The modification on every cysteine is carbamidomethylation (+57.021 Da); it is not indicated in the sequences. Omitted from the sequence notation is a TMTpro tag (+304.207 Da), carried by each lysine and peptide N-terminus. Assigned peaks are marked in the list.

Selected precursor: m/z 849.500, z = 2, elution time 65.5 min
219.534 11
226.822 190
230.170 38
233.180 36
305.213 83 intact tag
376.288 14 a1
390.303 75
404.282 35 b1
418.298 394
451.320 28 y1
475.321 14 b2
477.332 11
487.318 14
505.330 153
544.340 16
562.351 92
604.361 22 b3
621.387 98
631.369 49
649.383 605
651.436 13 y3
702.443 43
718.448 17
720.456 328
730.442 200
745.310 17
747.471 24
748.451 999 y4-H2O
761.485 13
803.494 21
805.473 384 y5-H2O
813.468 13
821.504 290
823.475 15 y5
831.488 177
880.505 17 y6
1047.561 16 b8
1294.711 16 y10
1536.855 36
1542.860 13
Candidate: VAELTGGDSLK (prob. 0.99)
Mods: only the fixed ones; Monoisotopic mass: 1696.9856 Da; Explained intensity: 36%; Backbone bonds with an ion: 7 of 10; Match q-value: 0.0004; Observed mass: 1696.985 Da; Residues whose order the peaks leave open: L4-T5, G7-D8, S9-L10

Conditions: Digestion: trypsin. For these measurements the instrument was Orbitrap Fusion Lumos.